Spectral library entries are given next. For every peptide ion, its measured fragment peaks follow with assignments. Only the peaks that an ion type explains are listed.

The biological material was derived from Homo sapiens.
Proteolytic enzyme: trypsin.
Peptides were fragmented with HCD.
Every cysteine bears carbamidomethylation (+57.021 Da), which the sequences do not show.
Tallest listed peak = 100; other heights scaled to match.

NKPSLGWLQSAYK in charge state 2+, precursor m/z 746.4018
129.10; 48 y1-H2O
136.08; 7 imm. Y
147.11; 3 y1
225.13; 5 b2-H2O
226.12; 32 b2-NH3
243.14; 11 b2
468.24; 6 y4
625.33; 31 y11^2+
709.39; 7 y6
737.88; 7 precursor-NH3^2+
952.49; 22 y8
1152.61; 10 y10
1249.66; 100 y11
Match probability: 99%